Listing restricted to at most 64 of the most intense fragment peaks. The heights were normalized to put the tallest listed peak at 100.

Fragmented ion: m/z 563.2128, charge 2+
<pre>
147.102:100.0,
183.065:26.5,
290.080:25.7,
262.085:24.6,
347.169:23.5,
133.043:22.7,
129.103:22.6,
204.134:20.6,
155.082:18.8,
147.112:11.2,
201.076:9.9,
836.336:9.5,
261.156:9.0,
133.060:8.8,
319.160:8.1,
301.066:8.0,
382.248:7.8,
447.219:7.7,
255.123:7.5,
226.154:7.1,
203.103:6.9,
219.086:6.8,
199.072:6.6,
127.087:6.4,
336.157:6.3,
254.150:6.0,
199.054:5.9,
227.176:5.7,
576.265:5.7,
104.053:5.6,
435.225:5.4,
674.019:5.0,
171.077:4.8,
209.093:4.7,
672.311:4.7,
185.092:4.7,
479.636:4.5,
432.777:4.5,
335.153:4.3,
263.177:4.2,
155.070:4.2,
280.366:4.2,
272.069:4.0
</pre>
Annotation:
147.112,y(1)
204.134,y(2)
319.160,y(3)
447.219,y(5)
576.265,y(6)
836.336,y(8)
290.080,b(2)
129.103,y(1)-H2O
272.069,b(2)-H2O
133.043,a(1)
262.085,a(2)
104.053,imm M
Candidates, best first:
- C[Carbamidomethyl]EMEEGADGK (prob. 99%)
Mods: carbamidomethylation on C1; Chemical formula: C42H68N12O20S2; Share of listed intensity explained: 34%; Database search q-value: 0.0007

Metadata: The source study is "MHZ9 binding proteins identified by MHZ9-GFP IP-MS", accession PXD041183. The sample was sourced from Oryza sativa. Sample details: material: etiolated seedlings; treatment: ethylene; dose: 10 μL/L; time: 8 h ethylene, 2-day-old seedlings; extract: GFP-Trap immunoprecipitation. Digestion protease: trypsin. The instrument was Q Exactive.